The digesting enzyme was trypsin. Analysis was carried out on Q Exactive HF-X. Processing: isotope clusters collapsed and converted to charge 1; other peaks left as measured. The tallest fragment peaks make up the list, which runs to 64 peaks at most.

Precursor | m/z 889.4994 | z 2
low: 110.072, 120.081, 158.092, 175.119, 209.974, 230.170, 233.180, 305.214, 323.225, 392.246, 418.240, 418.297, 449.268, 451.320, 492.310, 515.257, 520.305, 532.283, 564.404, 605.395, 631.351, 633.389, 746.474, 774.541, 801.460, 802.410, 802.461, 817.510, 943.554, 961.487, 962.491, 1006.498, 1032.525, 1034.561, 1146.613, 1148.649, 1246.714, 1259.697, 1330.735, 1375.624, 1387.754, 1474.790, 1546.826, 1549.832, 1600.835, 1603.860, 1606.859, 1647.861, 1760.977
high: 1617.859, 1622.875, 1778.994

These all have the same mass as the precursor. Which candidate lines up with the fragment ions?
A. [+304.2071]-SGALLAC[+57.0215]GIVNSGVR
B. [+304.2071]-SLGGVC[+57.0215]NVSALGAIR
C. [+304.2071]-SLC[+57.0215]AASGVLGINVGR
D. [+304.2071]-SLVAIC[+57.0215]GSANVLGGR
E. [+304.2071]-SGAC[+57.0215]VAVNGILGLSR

A
Ion types: b and y; matched: 15 for A, 3 for B, 3 for C, 3 for D and 5 for E.

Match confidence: confident
Annotated peaks: y1+ (175.119) | y4+ (418.240) | y5+ (532.283) | y6+ (631.351) | y8+ (801.460) | y9+ (961.487) | y10+ (1032.525) | b1+ (392.246) | b2+ (449.268) | b3+ (520.305) | b4+ (633.389) | b5+ (746.474) | b6+ (817.510) | b8+ (1034.561) | b10+ (1246.714) | y1-NH3+ (158.092) | y5-NH3+ (515.257) | a3+ (492.310) | a4+ (605.395) | whole tag (305.214)